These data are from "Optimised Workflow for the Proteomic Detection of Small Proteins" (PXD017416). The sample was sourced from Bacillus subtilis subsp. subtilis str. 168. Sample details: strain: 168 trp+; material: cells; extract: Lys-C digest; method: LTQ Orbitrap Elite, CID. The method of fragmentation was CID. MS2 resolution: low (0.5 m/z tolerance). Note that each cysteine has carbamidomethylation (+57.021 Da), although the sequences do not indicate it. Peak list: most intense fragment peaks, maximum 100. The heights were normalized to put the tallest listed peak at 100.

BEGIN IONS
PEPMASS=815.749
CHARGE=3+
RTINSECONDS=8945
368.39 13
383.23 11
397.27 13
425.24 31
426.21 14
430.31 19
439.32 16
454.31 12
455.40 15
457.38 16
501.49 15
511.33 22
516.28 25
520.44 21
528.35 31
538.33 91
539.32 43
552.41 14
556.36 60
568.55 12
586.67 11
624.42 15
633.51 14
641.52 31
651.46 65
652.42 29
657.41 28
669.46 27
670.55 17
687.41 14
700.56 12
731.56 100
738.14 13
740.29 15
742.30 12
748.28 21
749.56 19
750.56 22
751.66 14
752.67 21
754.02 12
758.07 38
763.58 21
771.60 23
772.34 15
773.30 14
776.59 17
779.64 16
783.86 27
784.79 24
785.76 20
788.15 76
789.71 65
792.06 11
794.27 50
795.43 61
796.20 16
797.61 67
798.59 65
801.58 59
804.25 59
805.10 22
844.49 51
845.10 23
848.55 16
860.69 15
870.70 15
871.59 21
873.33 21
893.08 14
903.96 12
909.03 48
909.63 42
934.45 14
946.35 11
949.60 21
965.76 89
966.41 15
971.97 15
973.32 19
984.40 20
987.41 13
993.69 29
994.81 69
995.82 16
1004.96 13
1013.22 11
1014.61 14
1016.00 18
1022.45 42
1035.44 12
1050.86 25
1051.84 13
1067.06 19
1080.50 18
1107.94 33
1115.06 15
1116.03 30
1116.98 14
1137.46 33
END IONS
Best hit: (+43.01)-ETEILEILDENSRADLETIAK [0.75] or other [0.25]
Fragment ions:
  552.41 y10++
  731.56 y13++ +DEN
  788.15 y14++ +L
  844.49 y15++ +I
  909.03 y16++ +E
  965.76 y17++ +L
  1022.45 y18++ +I
  1137.46 y20++ +TE
  516.28 b4
  871.59 b7 +LEI
  984.40 b8 +L